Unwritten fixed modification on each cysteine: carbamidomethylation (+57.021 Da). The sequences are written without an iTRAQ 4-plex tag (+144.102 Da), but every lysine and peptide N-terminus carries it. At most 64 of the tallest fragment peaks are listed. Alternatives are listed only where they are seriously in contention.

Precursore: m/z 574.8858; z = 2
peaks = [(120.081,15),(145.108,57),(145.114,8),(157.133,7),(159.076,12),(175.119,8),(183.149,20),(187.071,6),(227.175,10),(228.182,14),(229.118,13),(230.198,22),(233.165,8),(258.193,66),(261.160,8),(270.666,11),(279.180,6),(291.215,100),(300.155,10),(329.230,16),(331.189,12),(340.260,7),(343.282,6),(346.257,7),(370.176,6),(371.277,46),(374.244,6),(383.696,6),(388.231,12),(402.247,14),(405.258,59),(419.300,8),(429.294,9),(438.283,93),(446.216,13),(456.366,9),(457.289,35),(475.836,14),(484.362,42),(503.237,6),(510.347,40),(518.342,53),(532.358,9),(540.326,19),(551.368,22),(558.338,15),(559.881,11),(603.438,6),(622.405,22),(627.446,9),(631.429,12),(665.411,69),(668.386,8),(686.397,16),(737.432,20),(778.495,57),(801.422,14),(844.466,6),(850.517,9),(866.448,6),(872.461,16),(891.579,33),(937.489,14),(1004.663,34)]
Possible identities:
- LILFLNK - 50%
- IILFLNK - 50%
Leucine and isoleucine cannot be told apart here.
Peak annotations under the best match:
| m/z | ion |
|---|---|
| 120.081 | F immonium |
| 145.108 | intact tag |
| 227.175 | internal-IL |
| 230.198 | a1 |
| 233.165 | internal-LF-CO |
| 258.193 | b1 |
| 261.160 | internal-LF |
| 291.215 | y1 |
| 343.282 | a2 |
| 371.277 | b2 |
| 374.244 | internal-ILF |
| 388.231 | y2-NH3 |
| 405.258 | y2 |
| 456.366 | a3 |
| 484.362 | b3 |
| 518.342 | y3 |
| 603.438 | a4 |
| 631.429 | b4 |
| 665.411 | y4 |
| 778.495 | y5 |
| 891.579 | y6 |

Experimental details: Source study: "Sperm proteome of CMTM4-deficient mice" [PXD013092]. Source species: Mus musculus. Conditions of this sample: material: sperm; itraq mix: Cmtm4 knockout and wild type. The digest was prepared with trypsin. Spectra were acquired on Q Exactive.